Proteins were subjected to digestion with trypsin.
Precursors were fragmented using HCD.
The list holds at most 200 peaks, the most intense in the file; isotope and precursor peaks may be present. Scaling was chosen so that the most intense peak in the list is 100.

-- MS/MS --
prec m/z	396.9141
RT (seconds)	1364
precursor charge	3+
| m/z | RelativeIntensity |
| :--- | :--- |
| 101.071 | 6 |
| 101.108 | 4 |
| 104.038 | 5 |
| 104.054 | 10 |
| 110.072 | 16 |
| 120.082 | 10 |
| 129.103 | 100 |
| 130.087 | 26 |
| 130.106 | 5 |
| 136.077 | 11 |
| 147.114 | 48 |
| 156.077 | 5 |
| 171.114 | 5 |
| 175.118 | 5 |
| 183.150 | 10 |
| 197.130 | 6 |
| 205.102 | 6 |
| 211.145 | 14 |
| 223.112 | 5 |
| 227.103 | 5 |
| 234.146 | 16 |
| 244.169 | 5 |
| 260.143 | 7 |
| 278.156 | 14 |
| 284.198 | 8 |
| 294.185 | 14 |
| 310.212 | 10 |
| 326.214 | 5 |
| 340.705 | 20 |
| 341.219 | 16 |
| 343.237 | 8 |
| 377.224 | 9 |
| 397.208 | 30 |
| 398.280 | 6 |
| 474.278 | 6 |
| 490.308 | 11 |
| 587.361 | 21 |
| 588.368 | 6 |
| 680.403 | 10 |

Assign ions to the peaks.
y1-H2O = 129.103, y1 = 147.114, y1-NH3 = 130.087, y5 = 587.361, y5^2 = 294.185, y2 = 278.156, y4 = 490.308, int(PLV) = 310.212, M immonium = 104.054, y3 = 377.224, b3 = 343.237, y2-H2O = 260.143, y5+i = 588.368, b4 = 474.278, y1-H2O+i = 130.106, a1 = 101.108

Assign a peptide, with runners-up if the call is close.
KLTMKPLVMK - 0.99

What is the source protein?
Small ribosomal subunit protein uS5m (MRPS5, P33759), residues 143 to 152.

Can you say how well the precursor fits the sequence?
From the calculated m/z, 396.9117, an error of +5.9 ppm follows.